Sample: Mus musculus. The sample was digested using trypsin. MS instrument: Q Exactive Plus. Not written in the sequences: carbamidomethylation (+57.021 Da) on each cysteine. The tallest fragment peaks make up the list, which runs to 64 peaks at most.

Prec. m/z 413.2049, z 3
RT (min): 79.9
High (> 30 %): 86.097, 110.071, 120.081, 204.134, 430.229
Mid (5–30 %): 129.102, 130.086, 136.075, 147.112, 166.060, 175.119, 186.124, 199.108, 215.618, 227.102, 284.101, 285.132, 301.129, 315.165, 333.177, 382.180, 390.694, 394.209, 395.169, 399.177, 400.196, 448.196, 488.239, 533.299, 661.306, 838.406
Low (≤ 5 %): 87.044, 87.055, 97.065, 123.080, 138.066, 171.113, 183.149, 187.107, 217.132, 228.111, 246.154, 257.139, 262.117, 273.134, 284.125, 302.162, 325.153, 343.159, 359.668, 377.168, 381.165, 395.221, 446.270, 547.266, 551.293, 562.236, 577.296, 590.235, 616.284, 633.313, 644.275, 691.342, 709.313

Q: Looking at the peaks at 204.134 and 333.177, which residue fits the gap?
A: It works out to 129.043, which fits glutamate (E) (residue mass 129.043).

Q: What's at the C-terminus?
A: Lysine, i.e. K.

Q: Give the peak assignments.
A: y1 +K at 147.112; y2 +G at 204.134; y3 +E at 333.177; y4 +P at 430.229; y4²⁺ at 215.618; y5 +F at 577.296; y6 +N at 691.342; y7 +F at 838.406; y8²⁺ +H at 488.239; b3 +VYH at 400.196; b4 +F at 547.266; b5 +N at 661.306; y1-H2O at 129.102; y1-NH3 at 130.086; y2-H2O at 186.124; y2-NH3 at 187.107; y3-H2O at 315.165; b3-H2O at 382.180; b5-NH3 at 644.275; a5 at 633.313; internal PE-CO at 199.108; internal PE at 227.102; internal HF-CO at 257.139; internal FN at 262.117; internal YH-CO at 273.134; internal PEG at 284.125; internal HF at 285.132; internal YH at 301.129; internal HFN at 399.177; internal YHF at 448.196; internal YHFN at 562.236; Imm-N at 87.055; Imm-H at 110.071; Imm-F at 120.081; Imm-Y at 136.075

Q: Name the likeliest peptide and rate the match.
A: VYHFNFPEGK 99%